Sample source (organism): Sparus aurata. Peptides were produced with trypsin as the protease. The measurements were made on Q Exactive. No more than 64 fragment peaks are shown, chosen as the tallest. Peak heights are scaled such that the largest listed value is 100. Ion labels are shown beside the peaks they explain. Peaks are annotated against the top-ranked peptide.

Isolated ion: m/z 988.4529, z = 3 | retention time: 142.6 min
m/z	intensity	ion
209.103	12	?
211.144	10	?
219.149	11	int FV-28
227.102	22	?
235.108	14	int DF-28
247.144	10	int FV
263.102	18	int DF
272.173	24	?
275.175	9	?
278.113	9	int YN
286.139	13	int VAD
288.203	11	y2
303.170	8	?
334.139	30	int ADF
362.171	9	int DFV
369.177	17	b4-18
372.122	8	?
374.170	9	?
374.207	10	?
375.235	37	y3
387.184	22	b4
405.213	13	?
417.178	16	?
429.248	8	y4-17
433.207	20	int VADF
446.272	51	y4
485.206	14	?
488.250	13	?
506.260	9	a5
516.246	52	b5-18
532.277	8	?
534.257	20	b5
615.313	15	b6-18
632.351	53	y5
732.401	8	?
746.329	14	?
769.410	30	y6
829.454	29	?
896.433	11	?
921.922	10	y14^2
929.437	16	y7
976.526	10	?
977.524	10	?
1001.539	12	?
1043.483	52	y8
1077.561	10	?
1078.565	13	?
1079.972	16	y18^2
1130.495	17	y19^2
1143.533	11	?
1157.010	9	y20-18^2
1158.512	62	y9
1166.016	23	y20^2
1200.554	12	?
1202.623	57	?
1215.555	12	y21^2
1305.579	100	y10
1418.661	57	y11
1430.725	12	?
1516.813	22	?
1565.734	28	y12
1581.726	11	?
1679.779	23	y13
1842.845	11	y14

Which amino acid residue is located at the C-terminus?
Arginine (R).

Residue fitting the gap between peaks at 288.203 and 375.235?
Measured gap 87.032 versus residue mass 87.032: a match to serine (S).

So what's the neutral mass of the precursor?
Taking the proton mass 1.00728 off the m/z and then multiplying by 3 gives 2962.337 Da.

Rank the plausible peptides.
- TVADFVATGGSDYNFLFDNC(+57.02)HWASIR [firm]
Probably co-isolated: AHYM(+15.99)VQPLAYHTPDC(+57.02)NC(+57.02)QGFIDLPEFPFALEPR (4+), giving 209.103 = b2, 272.173 = y2, 732.401 = y6, 746.329 = b6, 829.454 = y7, 976.526 = y8, 1202.623 = y10, 1430.725 = y12